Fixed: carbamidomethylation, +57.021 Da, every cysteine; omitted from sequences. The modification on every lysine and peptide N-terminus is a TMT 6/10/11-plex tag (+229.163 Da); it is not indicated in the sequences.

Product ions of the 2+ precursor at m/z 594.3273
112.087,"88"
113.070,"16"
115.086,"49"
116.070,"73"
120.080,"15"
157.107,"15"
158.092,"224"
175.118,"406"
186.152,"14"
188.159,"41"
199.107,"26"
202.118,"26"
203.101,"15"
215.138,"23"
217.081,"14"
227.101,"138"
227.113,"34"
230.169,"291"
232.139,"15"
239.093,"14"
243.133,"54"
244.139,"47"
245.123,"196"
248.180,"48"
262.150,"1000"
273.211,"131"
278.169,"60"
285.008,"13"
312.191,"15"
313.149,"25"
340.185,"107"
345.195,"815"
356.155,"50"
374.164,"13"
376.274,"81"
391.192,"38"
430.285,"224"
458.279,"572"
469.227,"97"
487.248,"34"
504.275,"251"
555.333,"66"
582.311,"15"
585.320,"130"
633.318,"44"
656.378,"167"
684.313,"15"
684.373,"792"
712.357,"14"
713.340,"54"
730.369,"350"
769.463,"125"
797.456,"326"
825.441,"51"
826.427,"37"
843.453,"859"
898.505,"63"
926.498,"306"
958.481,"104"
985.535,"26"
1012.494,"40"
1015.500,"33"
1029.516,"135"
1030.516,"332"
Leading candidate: DLPELESR
How sure: confident
Modifications: only the fixed ones
Formula: C48[13C]4H87N12[15N]O18
Calculated mass: 1186.6397 Da
Mass error: +0.3 ppm
Bond coverage: 7 of 7
Observed mass: 1186.640 Da
Order taken from the database: none
Matched peaks: y1 at 175.118 | y2 at 262.150 | y3 at 391.192 | y4 at 504.275 | y5 at 633.318 | y6 at 730.369 | y7 at 843.453 | b1 at 345.195 | b2 at 458.279 | b3 at 555.333 | b4 at 684.373 | b5 at 797.456 | b6 at 926.498 | y1-H2O at 157.107 | y1-NH3 at 158.092 | y2-H2O at 244.139 | y2-NH3 at 245.123 | y3-NH3 at 374.164 | y4-NH3 at 487.248 | y6-H2O at 712.357 | y6-NH3 at 713.340 | y7-H2O at 825.441 | y7-NH3 at 826.427 | a2 at 430.285 | a4 at 656.378 | a5 at 769.463 | a6 at 898.505 | precursor-H2O++ at 585.320 | int. PE-CO at 199.107 | int. EL-CO at 215.138 | int. ES at 217.081 | int. PE at 227.101 | int. EL at 243.133 | int. LPE at 340.185 | int. PELE at 469.227 | imm R-NH3 at 112.087 | tag ion at 230.169

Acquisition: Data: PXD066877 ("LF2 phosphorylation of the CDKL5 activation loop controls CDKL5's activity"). Sample organism: Chlamydomonas reinhardtii. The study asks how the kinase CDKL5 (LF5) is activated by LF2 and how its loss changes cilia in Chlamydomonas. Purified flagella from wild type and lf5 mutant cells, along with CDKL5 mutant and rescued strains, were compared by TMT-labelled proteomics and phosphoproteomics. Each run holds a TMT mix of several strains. Enzyme: trypsin. Fragmented by HCD.